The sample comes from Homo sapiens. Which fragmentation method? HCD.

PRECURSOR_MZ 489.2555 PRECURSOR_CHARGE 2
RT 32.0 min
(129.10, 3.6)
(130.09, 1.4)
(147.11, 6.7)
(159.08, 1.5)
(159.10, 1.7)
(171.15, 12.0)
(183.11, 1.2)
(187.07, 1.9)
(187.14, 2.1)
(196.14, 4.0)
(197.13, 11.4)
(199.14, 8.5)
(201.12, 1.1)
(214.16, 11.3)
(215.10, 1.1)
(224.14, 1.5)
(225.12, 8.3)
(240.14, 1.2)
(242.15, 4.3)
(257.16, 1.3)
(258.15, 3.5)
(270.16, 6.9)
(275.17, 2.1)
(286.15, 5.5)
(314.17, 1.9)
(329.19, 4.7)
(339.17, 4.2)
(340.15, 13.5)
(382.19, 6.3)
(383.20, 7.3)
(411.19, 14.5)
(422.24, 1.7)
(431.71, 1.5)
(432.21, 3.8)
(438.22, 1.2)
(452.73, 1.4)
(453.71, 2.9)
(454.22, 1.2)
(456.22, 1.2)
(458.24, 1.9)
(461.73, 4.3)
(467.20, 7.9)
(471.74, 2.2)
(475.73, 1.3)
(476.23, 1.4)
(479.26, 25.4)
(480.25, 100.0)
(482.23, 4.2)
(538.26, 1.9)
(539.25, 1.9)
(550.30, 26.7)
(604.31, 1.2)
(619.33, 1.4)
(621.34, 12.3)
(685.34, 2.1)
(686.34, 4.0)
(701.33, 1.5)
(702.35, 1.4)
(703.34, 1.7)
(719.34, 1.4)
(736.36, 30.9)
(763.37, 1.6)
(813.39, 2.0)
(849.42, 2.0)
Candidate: QLDAAGFQK [99%]
Modifications: none; Error: -1.4 ppm; Intensity explained: 71%; Cleavages seen: 7 of 8; From protein: Neuronal calcium sensor 1 (NCS1, P62166)
Fragment annotation:
147.11 → y1
275.17 → y2
422.24 → y3
479.26 → y4
240.14 → y4^2
550.30 → y5
621.34 → y6
736.36 → y7
242.15 → b2
703.34 → b7
129.10 → y1-H2O
130.09 → y1-NH3
257.16 → y2-H2O
258.15 → y2-NH3
604.31 → y6-NH3
719.34 → y7-NH3
224.14 → b2-H2O
225.12 → b2-NH3
339.17 → b3-H2O
340.15 → b3-NH3
411.19 → b4-NH3
482.23 → b5-NH3
538.26 → b6-H2O
539.25 → b6-NH3
685.34 → b7-H2O
813.39 → b8-H2O
214.16 → a2
480.25 → precursor-H2O^2
159.08 → int. DA-CO
187.07 → int. DA